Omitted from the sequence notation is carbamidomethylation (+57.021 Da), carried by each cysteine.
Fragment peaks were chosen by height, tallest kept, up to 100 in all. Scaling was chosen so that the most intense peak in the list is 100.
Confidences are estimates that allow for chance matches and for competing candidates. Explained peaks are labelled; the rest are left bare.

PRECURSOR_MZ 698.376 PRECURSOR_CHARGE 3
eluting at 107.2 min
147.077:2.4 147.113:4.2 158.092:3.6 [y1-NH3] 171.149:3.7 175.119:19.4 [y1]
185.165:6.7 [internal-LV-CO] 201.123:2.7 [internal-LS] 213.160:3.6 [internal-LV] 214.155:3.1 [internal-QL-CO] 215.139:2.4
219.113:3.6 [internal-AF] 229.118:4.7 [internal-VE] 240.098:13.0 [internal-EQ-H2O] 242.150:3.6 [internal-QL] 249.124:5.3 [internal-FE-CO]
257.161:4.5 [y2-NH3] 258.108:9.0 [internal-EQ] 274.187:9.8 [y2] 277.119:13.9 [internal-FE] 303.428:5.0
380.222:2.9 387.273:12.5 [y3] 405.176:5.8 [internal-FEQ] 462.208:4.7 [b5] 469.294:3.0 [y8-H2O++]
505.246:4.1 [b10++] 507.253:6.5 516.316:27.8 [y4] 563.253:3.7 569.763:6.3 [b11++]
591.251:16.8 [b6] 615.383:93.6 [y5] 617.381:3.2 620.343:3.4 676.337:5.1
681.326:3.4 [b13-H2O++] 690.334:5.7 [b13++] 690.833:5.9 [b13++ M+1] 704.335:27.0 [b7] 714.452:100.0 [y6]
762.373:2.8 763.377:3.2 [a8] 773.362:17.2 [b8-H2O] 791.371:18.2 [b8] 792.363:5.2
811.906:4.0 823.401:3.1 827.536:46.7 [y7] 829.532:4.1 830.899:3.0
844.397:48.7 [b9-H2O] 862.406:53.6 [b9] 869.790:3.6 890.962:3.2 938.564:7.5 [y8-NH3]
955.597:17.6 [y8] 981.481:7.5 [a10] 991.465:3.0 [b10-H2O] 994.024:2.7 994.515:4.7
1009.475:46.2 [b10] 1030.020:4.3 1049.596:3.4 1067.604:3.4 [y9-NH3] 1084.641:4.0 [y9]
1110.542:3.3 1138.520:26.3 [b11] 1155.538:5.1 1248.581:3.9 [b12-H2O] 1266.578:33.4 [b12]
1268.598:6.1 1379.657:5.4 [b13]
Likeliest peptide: (pyro)-QGGVHELSAFEQLVVELVR - very high
Modifications: cyclisation to pyroglutamate on the N-terminus; Backbone bonds with an ion: 14 of 18; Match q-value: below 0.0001; Species: Homo sapiens; Measured neutral mass: 2092.106 Da; Order not shown by the fragments: Q1-H5

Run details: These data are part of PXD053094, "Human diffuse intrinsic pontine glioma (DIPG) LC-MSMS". Taxonomy: Homo sapiens. Sample conditions: material: anti-Flag immunoprecipitate from whole-cell lysate; extract: Flag affinity pull-down, SDS-PAGE gel bands. The proteins underwent trypsin digestion. Fragmentation by HCD; spectra measured on Q Exactive HF.